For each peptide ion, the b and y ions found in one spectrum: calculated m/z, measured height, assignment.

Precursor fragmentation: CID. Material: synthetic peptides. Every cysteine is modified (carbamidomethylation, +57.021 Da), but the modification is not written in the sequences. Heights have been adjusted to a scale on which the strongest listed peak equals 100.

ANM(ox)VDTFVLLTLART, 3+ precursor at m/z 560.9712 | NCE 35
186.087: 3 b2
276.167: 3 y2
333.123: 1 b3
347.204: 11 y3
432.191: 3 b4
443.790: 8 y8 2+
460.288: 100 y4
517.324: 70 y9 2+
547.218: 26 b5
625.361: 1 y11 2+
648.266: 1 b6
674.420: 3 y6
674.895: 1 y12 2+
748.413: 1 y13 2+
781.424: 39 b14 2+
795.334: 3 b7
894.403: 5 b8
1007.487: 6 b9

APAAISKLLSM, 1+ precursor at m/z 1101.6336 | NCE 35
424.255: 6 b5
511.287: 3 b6
591.353: 4 y5
639.382: 15 b7
678.385: 8 y6
752.466: 37 b8
791.470: 2 y7
862.507: 5 y8
865.551: 100 b9
933.544: 5 y9
952.583: 83 b10
1030.597: 3 y10

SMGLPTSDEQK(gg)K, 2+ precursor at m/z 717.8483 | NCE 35
219.080: 4 b2
276.101: 22 b3
389.251: 12 y2
517.309: 2 y3
580.301: 5 y9 2+
587.286: 2 b6
608.812: 19 y10 2+
644.796: 1 b11 2+
646.352: 7 y4
674.318: 3 b7
761.379: 5 y5
789.345: 2 b8
848.411: 12 y6
949.458: 4 y7
1046.511: 100 y8
1216.617: 2 y10
1288.584: 3 b11

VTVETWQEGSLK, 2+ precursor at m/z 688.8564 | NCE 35
201.123: 4 b2
260.197: 6 y2
300.192: 6 b3
331.179: 2 y6 2+
347.229: 12 y3
404.250: 22 y4
429.234: 21 b4
474.743: 4 y8 2+
530.282: 14 b5
533.293: 35 y5
539.264: 5 y9 2+
588.798: 100 y10 2+
639.322: 22 y11 2+
661.352: 48 y6
716.361: 12 b6
844.420: 11 b7
847.431: 71 y7
948.479: 98 y8
973.463: 10 b8
1030.484: 12 b9
1077.521: 71 y9
1117.516: 6 b10
1176.589: 49 y10
1230.600: 14 b11
1277.637: 3 y11

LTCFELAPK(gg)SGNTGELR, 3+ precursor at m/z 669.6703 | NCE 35
215.139: 2 b2
288.203: 3 y2
373.693: 2 y7 2+
375.170: 3 b3
417.246: 2 y3
474.267: 6 y4
522.238: 4 b4
538.278: 6 y9 2+
575.315: 7 y5
586.805: 100 y10 2+
587.800: 37 b9 2+
622.323: 40 y11 2+
631.316: 7 b10 2+
651.281: 25 b5
678.865: 4 y12 2+
689.358: 5 y6
716.848: 2 b12 2+
743.386: 12 y13 2+
746.379: 11 y7
764.365: 7 b6
767.372: 2 b13 2+
816.921: 29 y14 2+
833.411: 10 y8
835.402: 17 b7
860.404: 3 b15 2+
896.936: 32 y15 2+
916.946: 3 b16 2+
932.455: 2 b8
947.460: 13 y16 2+
1075.549: 1 y9
1172.602: 4 y10
1174.593: 1 b9

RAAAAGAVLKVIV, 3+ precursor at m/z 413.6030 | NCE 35
228.146: 2 b2
231.170: 2 y2
285.161: 6 b7 2+
286.213: 2 y5 2+
334.696: 22 b8 2+
335.747: 8 y6 2+
370.220: 1 b4
371.265: 1 y7 2+
391.238: 12 b9 2+
399.776: 2 y8 2+
455.285: 1 b10 2+
458.334: 6 y4
498.278: 3 b6
504.819: 12 b11 2+
506.332: 100 y11 2+
561.361: 50 b12 2+
569.315: 10 b7
571.418: 17 y5
668.384: 2 b8
670.486: 3 y6

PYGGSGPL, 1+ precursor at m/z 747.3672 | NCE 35
229.155: 37 y2
261.123: 4 b2
286.176: 18 y3
318.145: 12 b3
373.208: 9 y4
375.166: 24 b4
430.230: 16 y5
462.198: 47 b5
487.251: 100 y6
519.220: 36 b6
616.273: 20 b7
650.314: 39 y7

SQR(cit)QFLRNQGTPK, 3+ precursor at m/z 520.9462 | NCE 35
216.098: 25 b2
244.166: 5 y2
345.213: 1 y3
373.183: 3 b3
400.722: 18 y7 2+
402.235: 5 y4
457.264: 15 y8 2+
459.251: 3 b7 2+
501.242: 48 b4
530.293: 15 y5
580.302: 2 b9 2+
594.828: 79 y10 2+
644.336: 5 y6
659.337: 4 b11 2+
673.370: 100 y11 2+
707.863: 2 b12 2+
737.400: 2 y12 2+
761.394: 1 b6

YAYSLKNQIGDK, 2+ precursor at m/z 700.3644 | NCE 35
235.108: 8 b2
262.140: 6 y2
319.161: 25 y3
363.695: 3 b6 2+
398.171: 5 b3
401.725: 4 y7 2+
432.245: 18 y4
458.267: 11 y8 2+
484.745: 5 b8 2+
485.203: 12 b4
501.783: 14 y9 2+
541.287: 3 b9 2+
560.304: 7 y5
569.798: 10 b10 2+
583.314: 88 y10 2+
598.287: 14 b5
618.833: 30 y11 2+
627.312: 6 b11 2+
674.347: 89 y6
726.382: 4 b6
802.442: 100 y7
840.425: 7 b7
915.526: 67 y8
968.484: 13 b8
1002.558: 36 y9
1081.568: 23 b9
1138.589: 5 b10
1165.621: 14 y10
1236.658: 5 y11
1253.616: 22 b11